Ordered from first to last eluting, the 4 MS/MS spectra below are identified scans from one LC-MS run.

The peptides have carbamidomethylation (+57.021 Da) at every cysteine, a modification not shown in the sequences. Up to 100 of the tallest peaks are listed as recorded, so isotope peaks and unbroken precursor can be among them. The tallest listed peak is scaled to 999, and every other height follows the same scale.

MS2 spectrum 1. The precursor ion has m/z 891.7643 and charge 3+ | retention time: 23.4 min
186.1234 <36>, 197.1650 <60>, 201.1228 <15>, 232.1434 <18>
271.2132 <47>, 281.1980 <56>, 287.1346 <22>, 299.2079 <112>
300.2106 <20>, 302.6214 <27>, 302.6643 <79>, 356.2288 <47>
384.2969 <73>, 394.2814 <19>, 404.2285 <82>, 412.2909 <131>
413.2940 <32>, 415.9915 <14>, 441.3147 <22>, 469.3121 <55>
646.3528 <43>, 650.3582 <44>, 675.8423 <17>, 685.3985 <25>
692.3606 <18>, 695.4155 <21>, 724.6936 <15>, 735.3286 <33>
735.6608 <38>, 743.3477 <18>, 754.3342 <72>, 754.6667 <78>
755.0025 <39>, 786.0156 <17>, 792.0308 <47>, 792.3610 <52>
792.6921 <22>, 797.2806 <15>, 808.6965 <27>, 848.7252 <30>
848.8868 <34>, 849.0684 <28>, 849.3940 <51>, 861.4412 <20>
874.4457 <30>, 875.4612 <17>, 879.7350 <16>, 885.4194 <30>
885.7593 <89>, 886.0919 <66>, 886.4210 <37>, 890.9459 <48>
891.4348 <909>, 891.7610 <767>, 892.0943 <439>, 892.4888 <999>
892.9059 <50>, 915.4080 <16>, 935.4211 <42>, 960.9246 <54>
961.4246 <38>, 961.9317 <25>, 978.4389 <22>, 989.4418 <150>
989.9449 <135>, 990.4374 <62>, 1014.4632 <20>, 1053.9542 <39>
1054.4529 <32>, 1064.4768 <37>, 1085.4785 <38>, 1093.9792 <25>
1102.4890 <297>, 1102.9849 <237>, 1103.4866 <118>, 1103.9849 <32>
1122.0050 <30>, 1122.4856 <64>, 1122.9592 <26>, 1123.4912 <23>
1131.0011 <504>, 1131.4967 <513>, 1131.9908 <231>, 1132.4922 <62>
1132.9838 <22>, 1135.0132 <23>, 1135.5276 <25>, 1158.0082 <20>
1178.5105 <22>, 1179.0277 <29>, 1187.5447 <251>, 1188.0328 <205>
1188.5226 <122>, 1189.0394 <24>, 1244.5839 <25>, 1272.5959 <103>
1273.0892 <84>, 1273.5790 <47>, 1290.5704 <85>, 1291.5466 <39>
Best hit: KGILGPEGHSYSRPEECEIEATGR picked at isotope +1
Assignment confidence: 0.99
Alternative assignments: none
Modified residues: only the fixed ones
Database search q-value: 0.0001
Species: Echinococcus multilocularis
Neutral mass: 2672.271 Da (M+1 peak)
Marked peaks: 232.14 [y2] | 404.23 [y4] | 646.35 [y6] | 935.42 [y8] | 1064.48 [y9] | 1290.57 [y11] | 848.89 [y14(2+)] | 960.92 [y16(2+)] | 989.44 [y17(2+)] | 1053.95 [y18(2+)] | 1102.49 [y19(2+)] | 1131.00 [y20(2+)] | 1187.54 [y21(2+)] | 792.03 [y21(3+)] | 1272.60 [y23(2+)] | 186.12 [b2] | 299.21 [b3] | 412.29 [b4] | 469.31 [b5] | 695.42 [b7] | 1135.01 [b20(2+)] | 1093.98 [y19-NH3(2+)] | 1122.01 [y20-H2O(2+)] | 1122.49 [y20-NH3(2+)] | 1179.03 [y21-NH3(2+)] | 281.20 [b3-H2O] | 394.28 [b4-H2O] | 271.21 [a3] | 384.30 [a4] | 885.42 [precursor-H2O(3+)] | 885.76 [precursor-NH3(3+)] | 891.43 [precursor(3+)] | 300.21 [b3 iso1] | 413.29 [b4 iso1] | 792.36 [y21(3+) iso1] | 792.69 [y21(3+) iso2] | 849.39 [y14(2+) iso1] | 886.09 [precursor-NH3(3+) iso1] | 886.42 [precursor-NH3(3+) iso2] | 961.42 [y16(2+) iso1] | 961.93 [y16(2+) iso2] | 989.94 [y17(2+) iso1] | 1054.45 [y18(2+) iso1] | 1102.98 [y19(2+) iso1] | 1103.49 [y19(2+) iso2] | 1103.98 [y19(2+) iso3] | 1131.50 [y20(2+) iso1] | 1131.99 [y20(2+) iso2] | 1132.49 [y20(2+) iso3] | 1273.09 [y23(2+) iso1]

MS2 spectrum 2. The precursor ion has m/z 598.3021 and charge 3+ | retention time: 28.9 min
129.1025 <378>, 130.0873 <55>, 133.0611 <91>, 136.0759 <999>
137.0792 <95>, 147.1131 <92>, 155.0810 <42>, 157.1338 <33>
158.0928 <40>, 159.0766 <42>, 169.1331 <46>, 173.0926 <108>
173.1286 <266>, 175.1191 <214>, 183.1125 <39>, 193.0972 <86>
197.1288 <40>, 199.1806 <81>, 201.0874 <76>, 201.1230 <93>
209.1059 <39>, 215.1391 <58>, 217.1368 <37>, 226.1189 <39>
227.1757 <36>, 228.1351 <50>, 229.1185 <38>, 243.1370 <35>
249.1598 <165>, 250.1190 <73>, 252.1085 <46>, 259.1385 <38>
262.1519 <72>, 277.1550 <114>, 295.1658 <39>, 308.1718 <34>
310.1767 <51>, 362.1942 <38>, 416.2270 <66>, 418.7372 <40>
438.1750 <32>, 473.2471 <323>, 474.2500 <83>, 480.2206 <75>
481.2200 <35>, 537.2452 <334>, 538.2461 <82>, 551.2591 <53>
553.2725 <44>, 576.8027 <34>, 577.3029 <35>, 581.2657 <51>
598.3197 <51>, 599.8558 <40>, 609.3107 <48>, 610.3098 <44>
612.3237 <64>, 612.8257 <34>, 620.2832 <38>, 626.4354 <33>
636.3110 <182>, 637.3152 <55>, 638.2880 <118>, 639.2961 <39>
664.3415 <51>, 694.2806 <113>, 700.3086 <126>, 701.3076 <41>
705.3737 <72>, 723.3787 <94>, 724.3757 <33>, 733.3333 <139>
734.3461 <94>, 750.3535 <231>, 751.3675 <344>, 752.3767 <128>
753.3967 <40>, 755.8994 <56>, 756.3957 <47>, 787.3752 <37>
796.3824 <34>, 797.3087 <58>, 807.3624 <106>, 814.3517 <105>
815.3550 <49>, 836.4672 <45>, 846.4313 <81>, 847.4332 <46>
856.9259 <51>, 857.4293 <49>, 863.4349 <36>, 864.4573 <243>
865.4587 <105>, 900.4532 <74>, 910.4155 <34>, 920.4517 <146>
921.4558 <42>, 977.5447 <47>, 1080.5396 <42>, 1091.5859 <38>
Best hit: SLDQHGLLINYGGM(+15.99)TR picked at isotope +2
Assignment confidence: 0.99
Alternative assignments: none
Modified residues: oxidation on M14
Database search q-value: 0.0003
Species: Echinococcus multilocularis
Neutral mass: 1791.884 Da (M+2 peak)
Marked peaks: 175.12 [y1] | 480.22 [y4] | 537.25 [y5] | 700.31 [y6] | 814.35 [y7] | 577.30 [y10(2+)] | 201.12 [b2] | 581.27 [b5] | 638.29 [b6] | 751.37 [b7] | 864.46 [b8] | 977.54 [b9] | 1091.59 [b10] | 158.09 [y1-NH3] | 259.14 [y2-NH3] | 416.23 [y4-CH4SO] | 473.25 [y5-CH4SO] | 636.31 [y6-CH4SO] | 750.35 [y7-CH4SO] | 863.43 [y8-CH4SO] | 910.42 [y8-NH3] | 787.38 [y14-NH3(2+)] | 183.11 [b2-H2O] | 620.28 [b6-H2O] | 734.35 [b7-NH3] | 173.13 [a2] | 553.27 [a5] | 723.38 [a7] | 836.47 [a8] | 199.18 [internal LL-CO] | 227.18 [internal LL] | 228.14 [internal IN] | 229.12 [internal LD] | 308.17 [internal HGL] | 438.18 [internal DQHG] | 136.08 [imm(Y)] | 137.08 [imm(Y) iso1] | 474.25 [y5-CH4SO iso1] | 481.22 [y4 iso1] | 538.25 [y5 iso1] | 637.32 [y6-CH4SO iso1] | 639.30 [b6 iso1] | 701.31 [y6 iso1] | 724.38 [a7 iso1] | 752.38 [b7 iso1] | 815.36 [y7 iso1] | 865.46 [b8 iso1]

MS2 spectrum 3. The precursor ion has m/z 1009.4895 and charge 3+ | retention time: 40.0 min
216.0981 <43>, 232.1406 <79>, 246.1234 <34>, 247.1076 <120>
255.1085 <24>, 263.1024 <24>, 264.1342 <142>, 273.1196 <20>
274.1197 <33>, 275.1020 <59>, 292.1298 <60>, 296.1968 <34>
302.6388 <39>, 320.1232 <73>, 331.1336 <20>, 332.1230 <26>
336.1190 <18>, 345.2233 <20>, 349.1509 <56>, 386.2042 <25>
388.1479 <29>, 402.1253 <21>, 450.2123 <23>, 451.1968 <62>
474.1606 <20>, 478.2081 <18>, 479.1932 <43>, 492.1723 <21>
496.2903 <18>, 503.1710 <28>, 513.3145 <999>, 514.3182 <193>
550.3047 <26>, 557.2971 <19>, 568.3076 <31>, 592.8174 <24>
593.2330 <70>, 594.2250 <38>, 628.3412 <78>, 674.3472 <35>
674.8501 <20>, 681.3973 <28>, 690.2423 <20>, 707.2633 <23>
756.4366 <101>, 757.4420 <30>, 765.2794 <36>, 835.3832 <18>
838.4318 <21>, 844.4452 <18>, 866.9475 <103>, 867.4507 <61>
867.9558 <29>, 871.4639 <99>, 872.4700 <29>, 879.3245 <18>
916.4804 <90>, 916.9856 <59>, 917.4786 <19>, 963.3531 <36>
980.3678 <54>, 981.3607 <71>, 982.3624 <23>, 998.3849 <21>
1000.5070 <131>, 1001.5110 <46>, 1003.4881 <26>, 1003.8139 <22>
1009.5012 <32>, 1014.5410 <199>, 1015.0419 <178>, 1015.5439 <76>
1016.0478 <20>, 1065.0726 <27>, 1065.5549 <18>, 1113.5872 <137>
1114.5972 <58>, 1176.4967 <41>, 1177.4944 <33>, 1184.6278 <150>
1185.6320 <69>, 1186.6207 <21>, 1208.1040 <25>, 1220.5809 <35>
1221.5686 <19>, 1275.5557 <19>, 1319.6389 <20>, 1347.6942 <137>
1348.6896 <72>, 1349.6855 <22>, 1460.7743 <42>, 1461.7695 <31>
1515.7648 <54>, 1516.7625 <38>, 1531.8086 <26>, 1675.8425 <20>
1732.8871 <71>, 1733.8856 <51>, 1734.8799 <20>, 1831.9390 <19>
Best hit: QYGFDGDNTPVVGGSALYALEDKDPAIGR picked at isotope +1
Assignment confidence: 0.99
Alternative assignments: none
Modified residues: none
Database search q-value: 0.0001
Species: Echinococcus multilocularis
Neutral mass: 3025.447 Da (M+1 peak)
Marked peaks: 232.14 [y2] | 345.22 [y3] | 513.31 [y5] | 628.34 [y6] | 756.44 [y7] | 871.46 [y8] | 1000.51 [y9] | 1113.59 [y10] | 557.30 [y10(2+)] | 1184.63 [y11] | 592.82 [y11(2+)] | 1347.69 [y12] | 674.35 [y12(2+)] | 1460.77 [y13] | 1531.81 [y14] | 838.43 [y16(2+)] | 1732.89 [y17] | 866.95 [y17(2+)] | 1831.94 [y18] | 916.48 [y18(2+)] | 1014.54 [y20(2+)] | 1065.07 [y21(2+)] | 1208.10 [y24(2+)] | 292.13 [b2] | 349.15 [b3] | 998.38 [b9] | 496.29 [y5-NH3] | 274.12 [b2-H2O] | 275.10 [b2-NH3] | 332.12 [b3-NH3] | 478.21 [b4-H2O] | 479.19 [b4-NH3] | 593.23 [b5-H2O] | 594.23 [b5-NH3] | 765.28 [b7-H2O] | 879.32 [b8-H2O] | 980.37 [b9-H2O] | 981.36 [b9-NH3] | 1176.50 [b11-H2O] | 1275.56 [b12-H2O] | 264.13 [a2] | 216.10 [internal NT] | 263.10 [internal FD] | 273.12 [internal GGSA] | 296.20 [internal PVV] | 320.12 [internal GFD] | 388.15 [internal GDNT] | 402.13 [internal DGDN] | 514.32 [y5 iso1] | 674.85 [y12(2+) iso1] | 757.44 [y7 iso1] | 867.45 [y17(2+) iso1] | 867.96 [y17(2+) iso2] | 872.47 [y8 iso1] | 916.99 [y18(2+) iso1] | 982.36 [b9-NH3 iso1] | 1001.51 [y9 iso1] | 1015.04 [y20(2+) iso1] | 1015.54 [y20(2+) iso2] | 1016.05 [y20(2+) iso3] | 1114.60 [y10 iso1] | 1177.49 [b11-H2O iso1] | 1185.63 [y11 iso1] | 1348.69 [y12 iso1] | 1349.69 [y12 iso2] | 1461.77 [y13 iso1] | 1733.89 [y17 iso1] | 1734.88 [y17 iso2]

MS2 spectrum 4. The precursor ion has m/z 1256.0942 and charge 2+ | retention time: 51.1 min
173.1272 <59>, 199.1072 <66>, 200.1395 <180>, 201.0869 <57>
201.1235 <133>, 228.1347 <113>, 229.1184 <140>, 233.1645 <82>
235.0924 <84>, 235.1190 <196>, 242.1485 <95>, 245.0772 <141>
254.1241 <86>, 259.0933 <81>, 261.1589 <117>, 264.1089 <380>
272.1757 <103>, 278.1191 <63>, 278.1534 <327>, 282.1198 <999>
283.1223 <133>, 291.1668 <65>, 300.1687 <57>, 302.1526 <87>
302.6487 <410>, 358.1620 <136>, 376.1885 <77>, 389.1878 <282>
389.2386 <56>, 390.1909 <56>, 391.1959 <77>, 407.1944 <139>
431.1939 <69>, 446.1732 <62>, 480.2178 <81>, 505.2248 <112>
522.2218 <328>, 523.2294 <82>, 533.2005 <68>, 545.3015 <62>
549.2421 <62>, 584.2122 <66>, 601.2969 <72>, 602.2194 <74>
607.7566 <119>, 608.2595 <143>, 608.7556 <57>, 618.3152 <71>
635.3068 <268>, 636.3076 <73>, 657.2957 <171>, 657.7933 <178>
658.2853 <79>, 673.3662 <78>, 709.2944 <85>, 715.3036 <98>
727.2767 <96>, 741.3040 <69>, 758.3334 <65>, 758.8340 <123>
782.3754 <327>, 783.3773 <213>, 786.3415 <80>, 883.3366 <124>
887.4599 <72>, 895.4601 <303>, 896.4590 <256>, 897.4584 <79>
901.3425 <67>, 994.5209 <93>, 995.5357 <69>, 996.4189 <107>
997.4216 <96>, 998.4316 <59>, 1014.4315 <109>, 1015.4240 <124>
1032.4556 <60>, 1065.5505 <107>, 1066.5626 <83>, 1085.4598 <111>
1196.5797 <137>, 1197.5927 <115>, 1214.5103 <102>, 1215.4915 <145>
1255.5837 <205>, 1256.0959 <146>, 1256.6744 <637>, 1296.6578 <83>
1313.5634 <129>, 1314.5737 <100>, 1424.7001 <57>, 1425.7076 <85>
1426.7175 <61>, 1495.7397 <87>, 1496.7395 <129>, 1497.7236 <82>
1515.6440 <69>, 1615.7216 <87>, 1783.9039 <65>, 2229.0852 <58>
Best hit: SGHPTSCSSIAEVMAVLFLDEMK picked at isotope +2
Assignment confidence: 0.99
Alternative assignments: none
Modified residues: only the fixed ones
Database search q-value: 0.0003
Neutral mass: 2510.174 Da (M+2 peak)
Marked peaks: 278.15 [y2] | 407.19 [y3] | 522.22 [y4] | 635.31 [y5] | 782.38 [y6] | 895.46 [y7] | 994.52 [y8] | 1065.55 [y9] | 1196.58 [y10] | 1424.70 [y12] | 1495.74 [y13] | 282.12 [b3] | 480.22 [b5] | 727.28 [b7] | 901.34 [b9] | 1014.43 [b10] | 1085.46 [b11] | 1214.51 [b12] | 607.76 [b12(2+)] | 1313.56 [b13] | 657.30 [b13(2+)] | 1515.64 [b15] | 758.33 [b15(2+)] | 389.19 [y3-H2O] | 264.11 [b3-H2O] | 549.24 [b6-H2O] | 883.34 [b9-H2O] | 996.42 [b10-H2O] | 254.12 [a3] | 173.13 [internal SI-CO] | 199.11 [internal PT] | 201.09 [internal AE] | 201.12 [internal SI] | 229.12 [internal EV] | 233.16 [internal LF-CO] | 235.12 [internal HP] | 245.08 [internal DE] | 261.16 [internal LF] | 302.15 [internal VMA] | 358.16 [internal LDE] | 376.19 [internal FLD] | 431.19 [internal AEVM] | 505.22 [internal FLDE] | 533.20 [internal PTSCS] | 283.12 [b3 iso1] | 390.19 [y3-H2O iso1] | 523.23 [y4 iso1] | 608.26 [b12(2+) iso1] | 608.76 [b12(2+) iso2] | 636.31 [y5 iso1] | 657.79 [b13(2+) iso1] | 758.83 [b15(2+) iso1] | 783.38 [y6 iso1] | 896.46 [y7 iso1] | 897.46 [y7 iso2] | 997.42 [b10-H2O iso1] | 998.43 [b10-H2O iso2] | 1066.56 [y9 iso1] | 1197.59 [y10 iso1] | 1314.57 [b13 iso1] | 1425.71 [y12 iso1] | 1426.72 [y12 iso2] | 1496.74 [y13 iso1]

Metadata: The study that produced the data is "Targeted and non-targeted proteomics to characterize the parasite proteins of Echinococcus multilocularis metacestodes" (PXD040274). Organism of origin: Echinococcus multilocularis. Recorded for this sample: material: metacestode vesicle tissue; method: nanoLC C18, Q Exactive, data-dependent label-free. The proteins underwent trypsin digestion. Dissociation method: HCD.